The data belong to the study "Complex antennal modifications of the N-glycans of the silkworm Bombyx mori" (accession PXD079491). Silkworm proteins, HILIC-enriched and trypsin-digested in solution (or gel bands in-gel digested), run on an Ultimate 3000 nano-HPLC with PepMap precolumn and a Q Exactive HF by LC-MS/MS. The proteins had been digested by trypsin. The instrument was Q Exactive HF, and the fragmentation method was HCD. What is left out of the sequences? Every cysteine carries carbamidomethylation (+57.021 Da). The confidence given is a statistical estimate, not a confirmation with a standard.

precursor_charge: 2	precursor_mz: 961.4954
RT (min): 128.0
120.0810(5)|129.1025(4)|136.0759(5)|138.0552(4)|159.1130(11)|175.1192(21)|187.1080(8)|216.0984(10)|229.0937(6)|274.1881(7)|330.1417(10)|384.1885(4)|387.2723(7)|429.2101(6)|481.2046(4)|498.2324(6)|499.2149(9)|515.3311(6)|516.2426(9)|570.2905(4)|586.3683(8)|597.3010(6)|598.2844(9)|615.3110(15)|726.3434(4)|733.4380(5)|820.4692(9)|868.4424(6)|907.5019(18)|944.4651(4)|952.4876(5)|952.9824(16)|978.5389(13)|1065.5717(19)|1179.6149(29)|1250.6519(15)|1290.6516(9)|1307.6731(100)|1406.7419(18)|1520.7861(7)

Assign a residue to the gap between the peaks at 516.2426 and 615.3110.
Between the peaks lies a gap of 99.0684, matching valine (V), for which the residue mass is 99.0684.

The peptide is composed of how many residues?
A total of 19 residues.

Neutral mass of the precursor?
The value is 1920.976 Da, the product of (m/z − 1.00728) and 2.

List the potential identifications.
SVTNNVGANSASSFAQLVR
Match probability: 99%

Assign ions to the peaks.
m/z 175.1192: y_1
m/z 274.1881: y_2
m/z 387.2723: y_3
m/z 515.3311: y_4
m/z 586.3683: y_5
m/z 733.4380: y_6
m/z 820.4692: y_7
m/z 907.5019: y_8
m/z 978.5389: y_9
m/z 1065.5717: y_10
m/z 1179.6149: y_11
m/z 1250.6519: y_12
m/z 1307.6731: y_13
m/z 1406.7419: y_14
m/z 1520.7861: y_15
m/z 868.4424: y_17++
m/z 187.1080: b_2
m/z 516.2426: b_5
m/z 615.3110: b_6
m/z 1290.6516: y_13-NH3
m/z 384.1885: b_4-H2O
m/z 498.2324: b_5-H2O
m/z 499.2149: b_5-NH3
m/z 597.3010: b_6-H2O
m/z 598.2844: b_6-NH3
m/z 726.3434: b_8-NH3
m/z 159.1130: a_2
m/z 952.4876: parent-H2O++
m/z 952.9824: parent-NH3++
m/z 216.0984: int(TN)
m/z 229.0937: int(NN)
m/z 330.1417: int(TNN)
m/z 429.2101: int(VTNN)
m/z 120.0810: F immonium

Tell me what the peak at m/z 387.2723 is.
The ion at m/z 387.2723 is y_3, corresponding to the last 3 residues (LVR), charge 1+.